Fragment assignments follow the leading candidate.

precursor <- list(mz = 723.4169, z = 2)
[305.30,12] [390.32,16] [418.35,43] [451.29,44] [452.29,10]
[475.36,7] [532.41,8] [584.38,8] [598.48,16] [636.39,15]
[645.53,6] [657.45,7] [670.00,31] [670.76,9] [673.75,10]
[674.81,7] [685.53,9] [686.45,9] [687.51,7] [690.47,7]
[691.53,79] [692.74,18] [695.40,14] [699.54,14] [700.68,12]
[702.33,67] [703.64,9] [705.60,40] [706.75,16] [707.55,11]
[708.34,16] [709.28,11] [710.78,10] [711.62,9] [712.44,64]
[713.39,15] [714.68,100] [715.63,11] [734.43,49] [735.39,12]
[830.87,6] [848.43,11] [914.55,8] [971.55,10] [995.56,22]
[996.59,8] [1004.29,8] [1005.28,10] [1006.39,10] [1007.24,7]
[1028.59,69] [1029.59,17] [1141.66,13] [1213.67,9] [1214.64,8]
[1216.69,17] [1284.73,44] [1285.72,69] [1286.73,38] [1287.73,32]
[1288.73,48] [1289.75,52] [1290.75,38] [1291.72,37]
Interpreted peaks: 390.32 = a1; 418.35 = b1; 451.29 = y1; 452.29 = y1 13C; 475.36 = b2; 532.41 = b3; 598.48 = y2; 695.40 = y3-NH3; 712.44 = y3; 713.39 = y3 13C; 714.68 = precursor-H2O++; 734.43 = b5; 735.39 = b5 13C; 848.43 = b6; 914.55 = y5; 971.55 = y6; 995.56 = b7; 996.59 = b7 13C; 1028.59 = y7; 1029.59 = y7 13C
Sequence: (+304.21)-LGGSDNFK(+304.21)
Assignment confidence: 50%
Other candidates: (+304.21)-IGGSDNFK(+304.21), probability 50%
Leucine and isoleucine cannot be told apart here.

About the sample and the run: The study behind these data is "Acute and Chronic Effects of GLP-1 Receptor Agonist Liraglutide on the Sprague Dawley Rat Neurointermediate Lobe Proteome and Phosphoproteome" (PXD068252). The biological source of the sample is Rattus norvegicus. Sample details: material: neurointermediate lobe of pituitary; strain: Sprague Dawley; fraction: 10. Digestion enzyme: trypsin. Note that the data were acquired on Orbitrap Fusion Lumos with CID fragmentation. Fragment masses are of low resolution, good to about 0.5 m/z.